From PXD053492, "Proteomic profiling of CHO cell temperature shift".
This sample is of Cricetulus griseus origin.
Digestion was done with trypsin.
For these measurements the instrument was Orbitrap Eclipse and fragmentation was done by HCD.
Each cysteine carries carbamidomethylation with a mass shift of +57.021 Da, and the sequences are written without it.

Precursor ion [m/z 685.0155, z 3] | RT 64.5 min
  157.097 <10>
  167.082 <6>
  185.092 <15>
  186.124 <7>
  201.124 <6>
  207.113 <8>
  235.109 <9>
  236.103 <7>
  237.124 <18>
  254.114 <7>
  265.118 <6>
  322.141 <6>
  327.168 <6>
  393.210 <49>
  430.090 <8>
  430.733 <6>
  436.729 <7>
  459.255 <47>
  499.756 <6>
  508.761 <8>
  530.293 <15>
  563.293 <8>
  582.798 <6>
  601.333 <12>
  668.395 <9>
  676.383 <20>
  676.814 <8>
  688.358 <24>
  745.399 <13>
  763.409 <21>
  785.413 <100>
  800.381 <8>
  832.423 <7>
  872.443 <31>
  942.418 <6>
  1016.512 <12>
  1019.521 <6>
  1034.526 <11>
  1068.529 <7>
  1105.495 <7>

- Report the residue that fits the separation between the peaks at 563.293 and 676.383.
  Spacing 113.090 -> leucine or isoleucine (L/I), residue mass 113.084.

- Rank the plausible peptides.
  SPHQLLSPSSFSPSAAPSQK (99%)

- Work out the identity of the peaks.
  157.097 [a2] | 167.082 [b2-H2O] | 185.092 [b2] | 201.124 [internal LS] | 207.113 [internal SF-CO] | 235.109 [internal SF] | 322.141 [internal SSF] | 327.168 [internal PSAA] | 393.210 [y8^2] | 430.733 [b8^2] | 436.729 [y9^2] | 459.255 [y4] | 508.761 [b10-H2O^2] | 530.293 [y5] | 563.293 [b5] | 601.333 [y6] | 676.383 [b6] | 688.358 [y7] | 745.399 [b7-H2O] | 763.409 [b7] | 785.413 [y8] | 872.443 [y9] | 1016.512 [b10-H2O] | 1019.521 [y10] | 1034.526 [b10]

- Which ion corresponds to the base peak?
  m/z 785.413 = y8; the last 8 residues (PSAAPSQK), charge 1+.